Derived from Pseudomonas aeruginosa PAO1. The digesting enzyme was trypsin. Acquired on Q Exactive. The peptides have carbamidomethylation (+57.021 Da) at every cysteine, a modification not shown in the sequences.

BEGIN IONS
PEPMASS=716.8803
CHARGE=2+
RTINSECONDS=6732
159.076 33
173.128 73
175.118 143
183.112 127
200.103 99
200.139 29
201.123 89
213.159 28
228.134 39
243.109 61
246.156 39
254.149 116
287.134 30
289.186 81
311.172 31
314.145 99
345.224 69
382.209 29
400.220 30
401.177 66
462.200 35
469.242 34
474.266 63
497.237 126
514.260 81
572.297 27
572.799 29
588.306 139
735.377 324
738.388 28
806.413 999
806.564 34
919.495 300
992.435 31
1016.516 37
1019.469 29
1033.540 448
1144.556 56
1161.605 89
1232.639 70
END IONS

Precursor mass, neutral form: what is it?
The neutral mass is 1431.746 Da, from (m/z − 1.00728) × 2.

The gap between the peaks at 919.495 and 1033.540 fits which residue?
The gap amounts to 114.045; the matching residue is asparagine (N) at residue mass 114.043.

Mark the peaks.
159.076 → internal SA
173.128 → a2+
175.118 → y1+
183.112 → b2-H2O+
200.103 → internal AQ
200.139 → internal NI-CO
201.123 → b2+
228.134 → internal NI
243.109 → internal QN
246.156 → y2+
254.149 → b3-H2O+
287.134 → internal SAQ
314.145 → internal AQN
345.224 → y3+
382.209 → b4-H2O+
400.220 → b4+
401.177 → internal SAQN
462.200 → internal AFNE
474.266 → y4+
497.237 → b5-NH3+
514.260 → b5+
572.297 → y10-H2O++
572.799 → y10-H2O++ isotope
588.306 → y5+
735.377 → y6+
806.413 → y7+
919.495 → y8+
1016.516 → y9-NH3+
1033.540 → y9+
1161.605 → y10+
1232.639 → y11+

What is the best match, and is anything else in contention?
1. LSAQNIAFNEVAR, 99%

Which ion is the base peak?
m/z 806.413 represents y7+, namely the last 7 residues (AFNEVAR), charge 1+.

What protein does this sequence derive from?
Homoserine O-succinyltransferase (metXS, P57714), residues 186 to 198.

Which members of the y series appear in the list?
y1, y2, y3, y4, y5, y6, y7, y8, y9, y10 and y11.

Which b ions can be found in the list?
b2, b4 and b5.